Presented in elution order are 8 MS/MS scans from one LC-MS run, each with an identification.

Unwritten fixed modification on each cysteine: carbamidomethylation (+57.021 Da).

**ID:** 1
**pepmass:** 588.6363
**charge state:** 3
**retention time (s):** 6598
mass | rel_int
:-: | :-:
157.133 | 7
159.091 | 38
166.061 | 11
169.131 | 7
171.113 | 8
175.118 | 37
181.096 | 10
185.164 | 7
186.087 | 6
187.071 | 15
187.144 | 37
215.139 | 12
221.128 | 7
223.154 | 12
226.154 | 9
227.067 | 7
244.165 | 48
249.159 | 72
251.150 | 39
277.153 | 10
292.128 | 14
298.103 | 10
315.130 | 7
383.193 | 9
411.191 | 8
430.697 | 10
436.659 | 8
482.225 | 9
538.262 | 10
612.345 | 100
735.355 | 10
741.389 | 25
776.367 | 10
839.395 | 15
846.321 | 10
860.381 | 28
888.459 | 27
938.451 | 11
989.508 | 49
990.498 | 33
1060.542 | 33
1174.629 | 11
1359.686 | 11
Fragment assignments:
612.35  y5
741.39  y6
888.46  y7
989.51  y8
1060.54  y9
1359.69  y12
277.15  b2
249.16  a2
315.13  internal QGE
Possible identities:
#1 IYQGELATFEPRPDK: 90%
#2 IYQGELATFEPRDPK: 5%
Protein match: Ribosomal RNA large subunit methyltransferase K/L (rlmL, Q9HZG0)

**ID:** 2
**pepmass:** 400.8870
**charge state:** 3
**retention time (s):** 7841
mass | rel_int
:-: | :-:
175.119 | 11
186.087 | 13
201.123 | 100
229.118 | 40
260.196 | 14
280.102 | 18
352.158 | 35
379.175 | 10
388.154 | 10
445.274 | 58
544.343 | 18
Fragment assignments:
260.20  y2
445.27  y4
544.34  y5
229.12  b2
201.12  a2
186.09  internal GQ
Possible identities:
#1 DIVEEAVGQIK: 90%
Protein match: Energy-dependent translational throttle protein EttA (ettA, Q9HVJ1)

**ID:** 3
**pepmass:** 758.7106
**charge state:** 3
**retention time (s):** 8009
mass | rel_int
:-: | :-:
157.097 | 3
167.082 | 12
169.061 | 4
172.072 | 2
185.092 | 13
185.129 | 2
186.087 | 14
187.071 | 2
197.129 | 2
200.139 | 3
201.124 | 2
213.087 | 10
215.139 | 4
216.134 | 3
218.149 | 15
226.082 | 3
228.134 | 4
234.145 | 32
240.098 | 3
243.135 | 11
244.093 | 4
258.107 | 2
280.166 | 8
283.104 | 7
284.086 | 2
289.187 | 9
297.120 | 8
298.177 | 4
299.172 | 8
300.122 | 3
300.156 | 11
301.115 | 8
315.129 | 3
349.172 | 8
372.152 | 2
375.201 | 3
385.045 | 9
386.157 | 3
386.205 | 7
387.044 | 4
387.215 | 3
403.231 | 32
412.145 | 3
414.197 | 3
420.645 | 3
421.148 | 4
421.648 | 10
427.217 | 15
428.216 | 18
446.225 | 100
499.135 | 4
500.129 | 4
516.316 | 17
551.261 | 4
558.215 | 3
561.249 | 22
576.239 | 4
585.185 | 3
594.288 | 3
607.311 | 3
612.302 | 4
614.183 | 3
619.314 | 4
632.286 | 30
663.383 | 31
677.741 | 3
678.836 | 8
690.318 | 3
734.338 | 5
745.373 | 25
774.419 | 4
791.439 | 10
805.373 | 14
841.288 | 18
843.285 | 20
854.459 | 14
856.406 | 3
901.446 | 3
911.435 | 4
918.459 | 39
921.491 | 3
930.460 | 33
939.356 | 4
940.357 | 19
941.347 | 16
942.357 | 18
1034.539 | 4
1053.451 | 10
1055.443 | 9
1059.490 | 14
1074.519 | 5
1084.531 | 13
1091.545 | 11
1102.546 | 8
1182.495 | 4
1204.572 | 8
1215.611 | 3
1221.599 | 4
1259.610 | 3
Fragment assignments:
234.15  y2
349.17  y3
446.23  y4
561.25  y5
632.29  y6
745.37  y7
930.46  y9
1059.49  y10
1259.61  y12
678.84  y13^2+
619.31  b5
734.34  b6
805.37  b7
918.46  b8
1102.55  b10
216.13  y2-H2O
428.22  y4-H2O
856.41  y8-NH3
854.46  b8-CH4SO
1084.53  b10-H2O
157.10  internal PS-CO
167.08  internal PS-H2O
185.09  internal PS
185.13  internal AL
186.09  internal GQ
187.07  internal DA
201.12  internal SL
213.09  internal DP
215.14  internal LE-CO
243.14  internal LE
280.17  internal LPS-H2O
297.12  internal EGQ-H2O
298.18  internal LPS
299.17  internal GQL
300.16  internal LDA
315.13  internal EGQ
427.22  internal PSLE
612.30  internal PSLEGQ
Possible identities:
#1 TKEM[+15.9949]LDALPSLEGQLADPDSK: 99%
Protein match: Ubiquinol-cytochrome c reductase iron-sulfur subunit (PA4431, Q9HVY4)

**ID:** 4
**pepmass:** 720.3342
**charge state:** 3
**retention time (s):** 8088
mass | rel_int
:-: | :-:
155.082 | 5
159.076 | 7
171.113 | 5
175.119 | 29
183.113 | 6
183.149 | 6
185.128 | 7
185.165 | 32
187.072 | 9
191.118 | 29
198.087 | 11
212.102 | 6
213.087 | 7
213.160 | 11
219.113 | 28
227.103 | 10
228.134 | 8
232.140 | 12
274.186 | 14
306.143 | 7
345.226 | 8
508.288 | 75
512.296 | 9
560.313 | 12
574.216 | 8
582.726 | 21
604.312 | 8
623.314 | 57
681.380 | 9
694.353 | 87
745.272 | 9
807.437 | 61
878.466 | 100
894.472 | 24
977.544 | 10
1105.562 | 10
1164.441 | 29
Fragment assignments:
175.12  y1
232.14  y2
345.23  y3
508.29  y4
623.31  y5
694.35  y6
807.44  y7
878.47  y8
977.54  y9
219.11  b2
306.14  b3
1164.44  b12-H2O
191.12  a2
159.08  internal AS
171.11  internal VA
185.13  internal AL
187.07  internal GE
Possible identities:
#1 FASTGDDSGEQSVALADYIGR: 99%
Protein match: Chaperone protein HtpG (htpG, Q9I3C5)

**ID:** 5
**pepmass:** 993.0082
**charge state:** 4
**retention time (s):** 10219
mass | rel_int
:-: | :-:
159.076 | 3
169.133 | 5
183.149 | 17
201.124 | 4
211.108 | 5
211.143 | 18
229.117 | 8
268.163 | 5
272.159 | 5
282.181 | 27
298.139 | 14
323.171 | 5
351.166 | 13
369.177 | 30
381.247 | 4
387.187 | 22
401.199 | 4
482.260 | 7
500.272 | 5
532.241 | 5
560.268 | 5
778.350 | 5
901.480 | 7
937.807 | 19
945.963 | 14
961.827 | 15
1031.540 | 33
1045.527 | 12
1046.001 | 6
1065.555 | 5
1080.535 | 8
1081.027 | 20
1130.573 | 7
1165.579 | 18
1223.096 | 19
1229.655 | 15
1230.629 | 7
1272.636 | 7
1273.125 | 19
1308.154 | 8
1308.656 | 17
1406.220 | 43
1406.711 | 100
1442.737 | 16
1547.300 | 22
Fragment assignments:
1080.54  y20^2+
1165.58  y22^2+
1223.10  y23^2+
1272.64  y24^2+
1308.15  y25^2+
1406.22  y27^2+
937.81  y27^3+
1031.54  y30^3+
229.12  b2
387.19  b4
500.27  b5
778.35  b7
211.11  b2-H2O
298.14  b3-H2O
369.18  b4-H2O
482.26  b5-H2O
1273.13  b25-NH3^2+
201.12  a2
159.08  internal SA
183.15  internal PL-CO
211.14  internal PL
272.16  internal SAI
282.18  internal PLA
381.25  internal VPLA
1308.66  y25^2+ isotope
1406.71  y27^2+ isotope
Possible identities:
#1 EVSAIYDVPLAPVAVDAVAAQHDETRPVELAAPAACPR: 90%
Protein match: Phenylalanine--tRNA ligase beta subunit (pheT, Q9I0A4)

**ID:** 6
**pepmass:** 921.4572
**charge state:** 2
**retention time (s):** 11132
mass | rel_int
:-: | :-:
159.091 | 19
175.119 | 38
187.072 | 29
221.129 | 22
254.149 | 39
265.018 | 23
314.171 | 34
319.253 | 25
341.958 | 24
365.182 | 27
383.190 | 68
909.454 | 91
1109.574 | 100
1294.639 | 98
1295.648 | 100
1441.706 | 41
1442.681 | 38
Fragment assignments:
909.45  y8
1109.57  y10
1294.64  y12
1441.71  y13
187.07  b2
383.19  b4-H2O
159.09  immonium W
1295.65  y12 isotope
Possible identities:
#1 EGITFGQTVADWYGGLK: 90%
Protein match: Nonspecific ribonucleoside hydrolase (nuh, Q9I6Y9)

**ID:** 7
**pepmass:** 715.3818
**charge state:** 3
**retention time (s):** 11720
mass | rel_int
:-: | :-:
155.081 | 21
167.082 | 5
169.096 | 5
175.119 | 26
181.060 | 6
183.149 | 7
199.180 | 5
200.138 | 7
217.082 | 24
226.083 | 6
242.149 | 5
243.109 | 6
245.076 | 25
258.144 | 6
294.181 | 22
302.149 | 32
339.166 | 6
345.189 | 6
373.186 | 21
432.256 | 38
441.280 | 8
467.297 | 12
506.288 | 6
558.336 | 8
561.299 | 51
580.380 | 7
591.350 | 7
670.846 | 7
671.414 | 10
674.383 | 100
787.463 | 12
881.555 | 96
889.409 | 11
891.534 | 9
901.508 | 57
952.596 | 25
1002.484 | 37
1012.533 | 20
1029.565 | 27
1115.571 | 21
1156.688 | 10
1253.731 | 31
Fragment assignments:
175.12  y1
432.26  y4
561.30  y5
674.38  y6
787.46  y7
901.51  y8
1029.57  y9
245.08  b2
889.41  b9
1002.48  b10
1115.57  b11
1012.53  y9-NH3
217.08  a2
155.08  internal GP
169.10  internal PA
242.15  internal LQ
243.11  internal QN
258.14  internal SGL
Possible identities:
#1 DESGFKGPALLQNILESGLR: 99%
Protein match: Cell division protein ZipA (zipA, Q9I3I5)
Further peaks fit a co-eluting peptide: TAKPPVPSLPGFAPLIQALAR, charge 3, m/z 715.42; its peaks: y5 558.34, y6 671.41, y8 881.56, b9 891.53, y9 952.60, y11 1156.69, y12 1253.73

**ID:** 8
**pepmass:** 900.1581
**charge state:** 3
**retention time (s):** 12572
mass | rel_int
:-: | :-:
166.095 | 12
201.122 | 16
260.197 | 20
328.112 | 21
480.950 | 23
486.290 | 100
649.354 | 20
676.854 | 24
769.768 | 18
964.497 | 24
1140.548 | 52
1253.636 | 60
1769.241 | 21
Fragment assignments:
260.20  y2
486.29  y4
649.35  y5
964.50  y8
1140.55  b11
1253.64  b12
328.11  internal PDD
Possible identities:
#1 TPVPVYGVPDDLVVVALESVYPELK: 90%
Protein match: Membrane-bound lytic murein transglycosylase A (PA1222, Q9I4B6)

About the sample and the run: The sample comes from Pseudomonas aeruginosa PAO1. Sample conditions: material: cells; medium: M9 minimal medium; time: 16 h (mid-log phase). The proteins underwent trypsin digestion. These spectra were measured on Q Exactive.